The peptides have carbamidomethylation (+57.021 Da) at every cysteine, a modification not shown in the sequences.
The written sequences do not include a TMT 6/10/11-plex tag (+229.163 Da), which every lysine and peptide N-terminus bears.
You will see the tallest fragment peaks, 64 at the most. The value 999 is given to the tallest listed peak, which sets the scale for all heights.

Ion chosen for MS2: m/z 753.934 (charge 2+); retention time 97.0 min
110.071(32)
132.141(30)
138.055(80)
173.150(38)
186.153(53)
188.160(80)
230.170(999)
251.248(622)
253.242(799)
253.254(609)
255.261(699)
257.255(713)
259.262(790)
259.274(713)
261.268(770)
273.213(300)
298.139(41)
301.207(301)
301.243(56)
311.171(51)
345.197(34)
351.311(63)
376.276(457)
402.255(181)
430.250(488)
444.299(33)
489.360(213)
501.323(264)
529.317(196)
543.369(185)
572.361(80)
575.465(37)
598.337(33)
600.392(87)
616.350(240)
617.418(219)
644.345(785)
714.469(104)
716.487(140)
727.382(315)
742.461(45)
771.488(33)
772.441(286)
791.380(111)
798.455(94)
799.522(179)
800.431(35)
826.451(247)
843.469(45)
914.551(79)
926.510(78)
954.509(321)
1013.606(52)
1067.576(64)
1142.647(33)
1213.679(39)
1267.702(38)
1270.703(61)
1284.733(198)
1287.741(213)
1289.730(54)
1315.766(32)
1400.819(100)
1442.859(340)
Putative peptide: AEVDM[+15.9949]VQIK
Conf.: very high
Modified residues: oxidation on M5
Formula: C60[13C]8H117N13[15N]2O20S
Calculated mass: 1505.8529 Da
Share of listed intensity explained: 42%
Cleavages seen: 8 of 8
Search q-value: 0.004
Protein: Annexin (MGAL_10B077544, A0A8B6CAA6)
Interpreted peaks: 376.276 = y1 +K; 489.360 = y2 +I; 617.418 = y3 +Q; 716.487 = y4 +V; 301.207 = b1 +A; 430.250 = b2 +E; 529.317 = b3 +V; 644.345 = b4 +D; 791.380 = b5 +M[+15.9949]; 600.392 = y3-NH3; 799.522 = y5-CH4SO; 914.551 = y6-CH4SO; 727.382 = b5-CH4SO; 826.451 = b6-CH4SO; 954.509 = b7-CH4SO; 273.213 = a1; 402.255 = a2; 501.323 = a3; 616.350 = a4; 230.170 = tag ion

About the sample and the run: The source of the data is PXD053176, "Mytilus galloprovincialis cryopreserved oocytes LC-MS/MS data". The sample was obtained from Mytilus galloprovincialis. The sample: material: oocytes; multiplexed conditions: seawater control, DMSO 1.5 M, ethylene glycol 1.5 M, each cryoprotectant with flash freezing or monitored slow freezing; fraction: 4. Digestion of the proteins employed trypsin. Acquisition was done on LTQ Orbitrap Elite.